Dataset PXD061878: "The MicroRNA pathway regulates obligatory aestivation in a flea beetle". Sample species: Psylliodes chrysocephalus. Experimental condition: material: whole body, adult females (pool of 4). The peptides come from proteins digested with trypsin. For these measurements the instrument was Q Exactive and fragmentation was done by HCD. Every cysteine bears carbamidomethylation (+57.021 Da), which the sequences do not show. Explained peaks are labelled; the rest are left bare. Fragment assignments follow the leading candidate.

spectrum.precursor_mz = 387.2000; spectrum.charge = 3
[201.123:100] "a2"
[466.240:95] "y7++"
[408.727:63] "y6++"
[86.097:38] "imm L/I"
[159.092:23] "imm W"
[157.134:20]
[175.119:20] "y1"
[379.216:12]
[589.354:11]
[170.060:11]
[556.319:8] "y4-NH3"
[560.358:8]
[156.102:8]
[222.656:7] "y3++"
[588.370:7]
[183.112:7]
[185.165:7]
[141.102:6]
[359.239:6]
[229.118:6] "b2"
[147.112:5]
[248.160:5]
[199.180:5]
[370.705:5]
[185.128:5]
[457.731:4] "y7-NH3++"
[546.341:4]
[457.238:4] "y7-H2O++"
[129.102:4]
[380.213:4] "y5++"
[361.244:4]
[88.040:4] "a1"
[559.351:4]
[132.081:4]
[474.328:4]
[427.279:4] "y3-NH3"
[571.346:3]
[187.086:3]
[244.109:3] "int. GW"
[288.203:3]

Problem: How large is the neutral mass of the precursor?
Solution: Neutral mass = 3 × (m/z − 1.00728) = 1158.578 Da.

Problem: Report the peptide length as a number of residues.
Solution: Peptide length = 9 residues.

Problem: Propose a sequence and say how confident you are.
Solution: DIDGWEIRR, very strong

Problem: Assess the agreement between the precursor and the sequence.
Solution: Taking 387.2000 as the calculated m/z, the error equals 0.0 ppm.

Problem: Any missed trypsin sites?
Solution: 1, located after R8.